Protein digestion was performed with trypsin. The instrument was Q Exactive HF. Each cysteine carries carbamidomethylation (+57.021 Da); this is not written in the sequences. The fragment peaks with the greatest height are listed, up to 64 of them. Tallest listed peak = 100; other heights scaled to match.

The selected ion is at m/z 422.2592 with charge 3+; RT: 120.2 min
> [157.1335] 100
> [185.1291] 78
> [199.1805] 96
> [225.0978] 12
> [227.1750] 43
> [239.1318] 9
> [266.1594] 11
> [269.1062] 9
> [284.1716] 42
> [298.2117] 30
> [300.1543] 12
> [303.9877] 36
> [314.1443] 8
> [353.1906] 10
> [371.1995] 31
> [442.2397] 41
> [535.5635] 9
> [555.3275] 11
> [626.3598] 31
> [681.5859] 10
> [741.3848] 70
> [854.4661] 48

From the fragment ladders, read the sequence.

Neutral mass 1263.756 Da (precursor m/z 422.2592, 3+).

The y ions, taken from the C-terminus, build up from water plus a proton (19.018):
y2 284.1716: +265.1538 = a gap, perhaps H + K
y3 371.1995: +87.0279 = S
y4 442.2397: +71.0402 = A
y5 555.3275: +113.0878 = L/I
y6 626.3598: +71.0323 = A
y7 741.3848: +115.0250 = D
y8 854.4661: +113.0813 = L/I
From the last y ion up to MH+: 410.30 = residues not identified by this step

The b ions, taken from the N-terminus, build up from a proton (1.007):
b2 227.1750: +226.1677 = maybe L/I + L/I
b3 298.2117: +71.0367 = A

Given the precursor mass, the b ion at 298.2117 and the y ion at 854.4661 break bonds that are 113.09 apart: L/I

Together the steps give {226.1677}ALLDALAS{265.1538}, with each open stretch written as its mass. Read L as L or I.

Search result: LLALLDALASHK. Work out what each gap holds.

Gap 226.1677 -> LL (226.168)
Gap 265.1538 -> HK (265.154)
Total: 1263.755 Da calculated, 1263.756 Da from the precursor.

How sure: 99%
Peak annotations: 157.1335 = LA-28 internal | 185.1291 = LA internal | 199.1805 = a(2) | 225.0978 = SH internal | 227.1750 = b(2) | 266.1594 = y(2)-18 | 284.1716 = y(2) | 298.2117 = b(3) | 300.1543 = LDA internal | 353.1906 = y(3)-18 | 371.1995 = y(3) | 442.2397 = y(4) | 555.3275 = y(5) | 626.3598 = y(6) | 741.3848 = y(7) | 854.4661 = y(8)